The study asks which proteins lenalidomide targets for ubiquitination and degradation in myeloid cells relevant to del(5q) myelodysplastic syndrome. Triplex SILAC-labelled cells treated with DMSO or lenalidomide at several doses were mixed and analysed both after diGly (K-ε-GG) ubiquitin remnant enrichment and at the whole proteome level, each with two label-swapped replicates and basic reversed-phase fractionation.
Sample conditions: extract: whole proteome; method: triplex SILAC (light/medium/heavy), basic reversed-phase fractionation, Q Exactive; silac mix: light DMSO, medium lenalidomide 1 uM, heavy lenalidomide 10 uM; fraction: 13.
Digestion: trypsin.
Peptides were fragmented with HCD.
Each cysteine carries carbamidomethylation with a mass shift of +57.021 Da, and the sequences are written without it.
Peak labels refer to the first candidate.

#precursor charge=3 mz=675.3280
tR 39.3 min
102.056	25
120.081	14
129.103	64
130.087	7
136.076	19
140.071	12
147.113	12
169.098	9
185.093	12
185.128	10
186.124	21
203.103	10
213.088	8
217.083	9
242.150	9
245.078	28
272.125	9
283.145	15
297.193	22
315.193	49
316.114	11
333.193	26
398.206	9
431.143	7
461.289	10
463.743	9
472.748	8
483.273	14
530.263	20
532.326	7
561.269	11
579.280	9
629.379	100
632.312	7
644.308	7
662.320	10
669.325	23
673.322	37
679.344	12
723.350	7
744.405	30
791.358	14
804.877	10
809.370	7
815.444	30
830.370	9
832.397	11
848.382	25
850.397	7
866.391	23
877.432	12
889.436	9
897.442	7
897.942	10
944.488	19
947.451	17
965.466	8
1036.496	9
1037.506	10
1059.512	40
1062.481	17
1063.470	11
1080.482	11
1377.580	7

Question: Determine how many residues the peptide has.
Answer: The peptide has 18 residues.

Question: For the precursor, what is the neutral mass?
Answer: M = (m/z − 1.00728) × 3 = 2022.962 Da.

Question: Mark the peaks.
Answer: 102.056 a1; 129.103 y1-H2O; 130.087 y1-NH3; 136.076 Y immonium; 147.113 y1; 169.098 int PA; 186.124 int GK; 203.103 a2; 213.088 b2-H2O; 217.083 int DE-CO; 245.078 int DE; 272.125 int GVD; 297.193 int PAK; 315.193 y5++; 316.114 int DEA; 333.193 y2; 398.206 b4-H2O; 431.143 int DEAD; 461.289 y3; 463.743 y8-H2O++; 472.748 y8++; 483.273 int PAKW; 530.263 y9++; 532.326 y4; 561.269 b5-H2O; 579.280 b5; 629.379 y5; 632.312 y17+++; 662.320 b6-H2O; 669.325 p-H2O+++; 723.350 y13++; 744.405 y6; 791.358 b7-H2O; 804.877 y14++; 809.370 b7; 815.444 y7; 848.382 b8-H2O; 866.391 b8; 897.442 y16++; 897.942 y16++ isotope; 944.488 y8; 947.451 b9-H2O; 965.466 b9; 1059.512 y9; 1062.481 b10-H2O; 1063.470 b10-NH3; 1080.482 b10; 1377.580 b13-H2O

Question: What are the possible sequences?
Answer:
#1 ETGKYTEGVDEADPAKWK 99%